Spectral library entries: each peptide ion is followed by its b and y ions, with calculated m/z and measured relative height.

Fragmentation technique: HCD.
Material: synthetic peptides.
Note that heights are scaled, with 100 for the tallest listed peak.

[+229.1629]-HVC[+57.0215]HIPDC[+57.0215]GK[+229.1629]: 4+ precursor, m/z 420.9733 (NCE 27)
<pre>
184.118 -- 3 b1++
188.642 -- 3 y1++
217.152 -- 7 y2++
255.134 -- 5 b4+++
292.829 -- 1 b5+++
297.168 -- 14 y3++
313.668 -- 3 b3++
325.180 -- 2 b6+++
363.522 -- 31 b7+++
367.229 -- 8 b1
376.276 -- 46 y1
382.197 -- 100 b4++
403.207 -- 20 y5++
405.865 -- 8 y8+++
416.865 -- 4 b8+++
433.297 -- 91 y2
438.739 -- 61 b5++
459.749 -- 2 y6++
466.298 -- 4 b2
487.266 -- 1 b6++
544.779 -- 38 b7++
593.328 -- 23 y3
608.294 -- 1 y8++
624.794 -- 2 b8++
626.328 -- 14 b3
708.355 -- 10 y4
763.387 -- 20 b4
805.408 -- 3 y5
876.471 -- 7 b5
</pre>

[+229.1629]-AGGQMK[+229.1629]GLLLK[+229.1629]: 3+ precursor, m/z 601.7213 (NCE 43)
<pre>
301.207 -- 38 b1
358.229 -- 21 b2
376.276 -- 100 y1
415.250 -- 22 b3
489.360 -- 60 y2
516.307 -- 25 b6++
543.309 -- 50 b4
544.818 -- 55 b7++
565.407 -- 11 y6++
601.360 -- 68 b8++
602.444 -- 27 y3
630.928 -- 6 y7++
657.902 -- 45 b9++
674.349 -- 25 b5
714.444 -- 15 b10++
715.528 -- 10 y4
723.468 -- 15 y9++
751.978 -- 15 y10++
772.549 -- 40 y5
1088.629 -- 5 b7
1201.713 -- 4 b8
</pre>

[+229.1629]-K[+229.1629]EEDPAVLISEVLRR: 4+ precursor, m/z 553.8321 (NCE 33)
<pre>
175.119 -- 22 y1
272.190 -- 11 y4++
480.774 -- 100 b4++
564.819 -- 44 b6++
614.353 -- 56 b7++
626.890 -- 67 y11++
670.895 -- 44 b8++
680.070 -- 22 b14+++
</pre>

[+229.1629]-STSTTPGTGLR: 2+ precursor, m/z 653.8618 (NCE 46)
<pre>
175.119 -- 100 y1
288.203 -- 5 y2
317.202 -- 31 b1
345.224 -- 7 y3
418.250 -- 14 b2
505.282 -- 23 b3
600.346 -- 30 y6
606.330 -- 39 b4
701.394 -- 8 y7
707.377 -- 36 b5
802.442 -- 7 y8
861.452 -- 9 b7
889.474 -- 6 y9
990.521 -- 6 y10
</pre>

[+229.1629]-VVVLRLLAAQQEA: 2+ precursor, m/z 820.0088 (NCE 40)
<pre>
219.098 -- 5 y2
329.239 -- 100 b1
347.156 -- 5 y3
428.307 -- 70 b2
455.326 -- 11 b6++
511.868 -- 21 b7++
527.375 -- 80 b3
547.387 -- 29 b8++
582.905 -- 26 b9++
640.460 -- 35 b4
646.934 -- 56 b10++
710.964 -- 39 b11++
775.485 -- 20 b12++
796.561 -- 11 b5
909.645 -- 8 b6
999.558 -- 5 y9
1022.729 -- 9 b7
1093.766 -- 15 b8
1112.642 -- 13 y10
1164.803 -- 17 b9
1211.711 -- 21 y11
1292.862 -- 12 b10
1310.779 -- 47 y12
</pre>

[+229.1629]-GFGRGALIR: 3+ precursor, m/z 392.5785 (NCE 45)
<pre>
175.119 -- 100 y1
287.192 -- 53 b1
288.203 -- 22 y2
324.195 -- 17 b4++
352.706 -- 17 b5++
371.738 -- 4 y7++
388.224 -- 9 b6++
401.287 -- 15 y3
434.260 -- 27 b2
444.766 -- 1 b7++
445.272 -- 1 y8++
472.324 -- 9 y4
491.282 -- 18 b3
529.346 -- 30 y5
704.404 -- 11 b5
775.441 -- 2 b6
</pre>

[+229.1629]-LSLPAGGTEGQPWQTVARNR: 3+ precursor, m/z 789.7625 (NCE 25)
<pre>
175.119 -- 21 y1
289.162 -- 7 y2
343.254 -- 38 b1
430.286 -- 18 b2
543.370 -- 62 b3
564.307 -- 26 y9++
656.847 -- 88 y11++
711.460 -- 10 b5
828.914 -- 10 y15++
864.432 -- 9 y16++
912.959 -- 100 y17++
926.551 -- 6 b8
969.501 -- 19 y18++
1013.017 -- 82 y19++
1040.063 -- 9 b18++
1055.593 -- 44 b9
1097.084 -- 19 b19++
1112.615 -- 10 b10
1127.607 -- 10 y9
1240.673 -- 37 b11
</pre>

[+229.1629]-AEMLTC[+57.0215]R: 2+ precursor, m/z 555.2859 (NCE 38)
<pre>
175.119 -- 100 y1
301.207 -- 17 b1
335.150 -- 9 y2
430.250 -- 41 b2
436.197 -- 6 y3
549.281 -- 7 y4
561.290 -- 75 b3
674.374 -- 40 b4
680.322 -- 15 y5
775.422 -- 26 b5
809.364 -- 15 y6
935.453 -- 12 b6
</pre>

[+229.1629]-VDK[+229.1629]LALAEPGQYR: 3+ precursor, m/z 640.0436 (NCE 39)
<pre>
175.119 -- 51 y1
310.661 -- 4 y5++
329.239 -- 18 b1
338.182 -- 8 y2
401.265 -- 29 b3++
444.266 -- 47 b2
457.807 -- 33 b4++
466.241 -- 2 y3
493.326 -- 61 b5++
523.262 -- 4 y4
549.868 -- 45 b6++
585.387 -- 37 b7++
620.315 -- 100 y5
649.908 -- 47 b8++
726.945 -- 6 b10++
737.933 -- 14 y11++
749.358 -- 6 y6
795.446 -- 4 y12++
820.395 -- 14 y7
872.506 -- 4 b12++
914.608 -- 2 b4
933.479 -- 10 y8
985.645 -- 2 b5
1004.516 -- 10 y9
1117.600 -- 4 y10
</pre>

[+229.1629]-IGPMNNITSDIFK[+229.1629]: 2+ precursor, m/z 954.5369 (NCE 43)
<pre>
343.254 -- 99 b1
376.276 -- 100 y1
400.276 -- 80 b2
497.328 -- 8 b3
523.344 -- 65 y2
628.369 -- 17 b4
636.428 -- 54 y3
742.412 -- 25 b5
751.455 -- 11 y4
783.413 -- 2 y12++
838.487 -- 14 y5
856.455 -- 37 b6
939.535 -- 21 y6
969.539 -- 9 b7
1052.619 -- 5 y7
1070.587 -- 3 b8
1157.619 -- 1 b9
1166.662 -- 3 y8
1272.646 -- 12 b10
1280.705 -- 2 y9
1565.819 -- 2 y12
</pre>

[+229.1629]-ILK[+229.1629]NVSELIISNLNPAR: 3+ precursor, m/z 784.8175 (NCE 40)
<pre>
175.119 -- 71 y1
229.130 -- 3 y4++
343.209 -- 15 y3
343.254 -- 32 b1
407.302 -- 9 b3++
456.338 -- 12 b2
457.252 -- 9 y4
464.323 -- 35 b4++
513.857 -- 21 b5++
557.373 -- 24 b6++
570.336 -- 6 y5
621.895 -- 100 b7++
678.437 -- 76 b8++
684.379 -- 9 y6
734.979 -- 38 b9++
771.411 -- 38 y7
791.521 -- 12 b10++
835.037 -- 6 b11++
884.495 -- 41 y8
927.639 -- 6 b4
949.057 -- 6 y15++
997.579 -- 29 y9
1005.599 -- 12 y16++
1026.708 -- 3 b5
1089.667 -- 6 b16++
1110.663 -- 18 y10
1239.706 -- 12 y11
1242.782 -- 6 b7
1326.738 -- 24 y12
1355.866 -- 6 b8
1425.806 -- 3 y13
1539.849 -- 9 y14
</pre>

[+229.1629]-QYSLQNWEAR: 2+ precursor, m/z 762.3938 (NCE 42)
<pre>
175.119 -- 91 y1
246.156 -- 89 y2
358.229 -- 100 b1
375.199 -- 10 y3
521.292 -- 49 b2
561.278 -- 15 y4
608.324 -- 84 b3
721.408 -- 44 b4
803.379 -- 6 y6
849.467 -- 34 b5
916.464 -- 7 y7
963.510 -- 29 b6
1003.496 -- 12 y8
1149.589 -- 4 b7
1166.559 -- 16 y9
</pre>